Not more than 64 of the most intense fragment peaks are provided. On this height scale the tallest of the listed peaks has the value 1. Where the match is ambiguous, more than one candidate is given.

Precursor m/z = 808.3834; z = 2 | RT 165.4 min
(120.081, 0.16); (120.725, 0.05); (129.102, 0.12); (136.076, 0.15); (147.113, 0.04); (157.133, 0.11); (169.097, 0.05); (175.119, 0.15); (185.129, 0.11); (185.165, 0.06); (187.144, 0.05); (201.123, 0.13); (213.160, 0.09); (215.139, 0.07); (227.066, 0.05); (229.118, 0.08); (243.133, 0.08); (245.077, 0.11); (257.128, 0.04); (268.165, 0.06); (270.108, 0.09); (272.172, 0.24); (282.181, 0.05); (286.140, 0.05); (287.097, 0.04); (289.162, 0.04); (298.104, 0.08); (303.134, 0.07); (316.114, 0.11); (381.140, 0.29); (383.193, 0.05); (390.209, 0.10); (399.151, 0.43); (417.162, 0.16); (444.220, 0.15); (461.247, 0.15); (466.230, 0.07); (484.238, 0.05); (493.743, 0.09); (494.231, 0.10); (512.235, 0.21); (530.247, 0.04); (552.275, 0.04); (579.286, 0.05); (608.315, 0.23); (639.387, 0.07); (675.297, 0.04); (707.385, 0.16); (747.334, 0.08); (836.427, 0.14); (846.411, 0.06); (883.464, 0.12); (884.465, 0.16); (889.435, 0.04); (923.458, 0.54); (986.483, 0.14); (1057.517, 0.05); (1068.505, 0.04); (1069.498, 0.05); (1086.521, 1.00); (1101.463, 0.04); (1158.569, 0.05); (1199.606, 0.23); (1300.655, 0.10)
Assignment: EDATIYSEVFATNR - very strong, 99%
Monoisotopic mass: 1614.7526 Da; Explained intensity: 63%; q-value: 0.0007; Precursor neutral mass: 1614.752 Da
Ion assignments:
120.08,F immonium
136.08,Y immonium
175.12,y1
187.14,int TI-CO
201.12,int EV-CO
215.14,int TI
227.07,b2-H2O
229.12,int EV
245.08,b2
289.16,y2
298.10,b3-H2O
316.11,b3
390.21,y3
399.15,b4-H2O
417.16,b4
444.22,y4-NH3
461.25,y4
512.24,b5-H2O
530.25,b5
608.32,y5
675.30,b6-H2O
707.39,y6
836.43,y7
923.46,y8
1068.51,y9-H2O
1069.50,y9-NH3
1086.52,y9
1199.61,y10
1300.66,y11

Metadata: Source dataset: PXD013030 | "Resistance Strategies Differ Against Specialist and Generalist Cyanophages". Sample conditions: organism: Synechococcus; treatment: cyanophage infection. Digestion was done with trypsin. Setup: Q Exactive, HCD.